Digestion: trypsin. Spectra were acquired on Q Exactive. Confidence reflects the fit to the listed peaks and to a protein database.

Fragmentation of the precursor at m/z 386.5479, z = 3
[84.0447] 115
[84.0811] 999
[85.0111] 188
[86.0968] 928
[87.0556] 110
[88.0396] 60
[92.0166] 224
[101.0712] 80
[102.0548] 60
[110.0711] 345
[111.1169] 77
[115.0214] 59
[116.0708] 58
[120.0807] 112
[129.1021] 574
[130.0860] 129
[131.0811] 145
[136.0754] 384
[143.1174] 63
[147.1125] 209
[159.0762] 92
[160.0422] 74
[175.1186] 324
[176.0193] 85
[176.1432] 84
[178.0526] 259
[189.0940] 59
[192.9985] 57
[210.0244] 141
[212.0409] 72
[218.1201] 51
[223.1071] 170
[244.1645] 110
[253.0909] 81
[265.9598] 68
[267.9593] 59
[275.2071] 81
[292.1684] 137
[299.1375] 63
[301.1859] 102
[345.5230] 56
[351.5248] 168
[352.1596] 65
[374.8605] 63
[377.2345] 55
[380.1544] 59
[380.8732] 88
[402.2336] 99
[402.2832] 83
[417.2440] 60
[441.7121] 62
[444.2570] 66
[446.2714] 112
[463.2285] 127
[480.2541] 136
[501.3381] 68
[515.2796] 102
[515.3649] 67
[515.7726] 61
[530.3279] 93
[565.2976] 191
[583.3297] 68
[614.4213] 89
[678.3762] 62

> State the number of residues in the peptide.
10 residues in total.

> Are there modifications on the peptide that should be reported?
No, nothing to report.

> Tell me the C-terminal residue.
K (lysine).

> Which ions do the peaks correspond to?
- y1, 147.11
- y2, 244.16
- y3, 301.19
- y4, 402.23
- y5, 565.30
- y6, 678.38
- b4, 480.25
- y1-H2O, 129.10
- y1-NH3, 130.09
- b4-NH3, 463.23
- p-NH3+++, 380.87
- internal-VDH, 352.16
- immonium K-NH3, 84.08
- immonium L/I, 86.10
- immonium D, 88.04
- immonium H, 110.07
- immonium Y, 136.08

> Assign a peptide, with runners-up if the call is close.
KVDHIYTGPK
Assignment confidence: 99%

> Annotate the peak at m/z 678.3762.
m/z 678.3762 is due to y6, that is, the last 6 residues (IYTGPK), charge 1+.